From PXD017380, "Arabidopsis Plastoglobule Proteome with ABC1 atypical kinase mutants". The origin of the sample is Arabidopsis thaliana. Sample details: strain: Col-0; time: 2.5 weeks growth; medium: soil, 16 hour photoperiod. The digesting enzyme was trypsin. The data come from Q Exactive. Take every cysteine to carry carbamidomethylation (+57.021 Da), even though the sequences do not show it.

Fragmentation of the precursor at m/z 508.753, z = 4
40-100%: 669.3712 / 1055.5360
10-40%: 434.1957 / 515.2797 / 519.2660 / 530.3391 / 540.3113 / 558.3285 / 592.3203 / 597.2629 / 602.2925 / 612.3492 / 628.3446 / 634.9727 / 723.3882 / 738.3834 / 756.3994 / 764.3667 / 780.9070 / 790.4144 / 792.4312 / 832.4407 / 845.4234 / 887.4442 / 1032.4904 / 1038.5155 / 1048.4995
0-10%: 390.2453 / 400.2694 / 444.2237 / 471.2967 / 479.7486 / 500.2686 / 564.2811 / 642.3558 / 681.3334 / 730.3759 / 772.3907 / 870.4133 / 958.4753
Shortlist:
* LNDEDYVKPAMQTHVGSK: 0.99
Theoretical neutral mass: 2030.9731 Da; Bond coverage: 10 of 17; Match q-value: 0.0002; Precursor neutral mass: 2030.983 Da; Residues the ladder does not order: L1-N2, Y6-V7, T13-K18
What each peak is: 628.3446 (y_6), 756.3994 (y_7), 887.4442 (y_8), 444.2237 (y_8^2+), 958.4753 (y_9), 479.7486 (y_9^2+), 1055.5360 (y_10), 592.3203 (y_11^2+), 723.3882 (y_13^2+), 780.9070 (y_14^2+), 845.4234 (y_15^2+), 602.2925 (y_16^3+), 738.3834 (y_7-18), 870.4133 (y_8-17), 1038.5155 (y_10-17), 519.2660 (y_10-18^2+), 772.3907 (y_14-17^2+), 564.2811 (b_10-18^2+)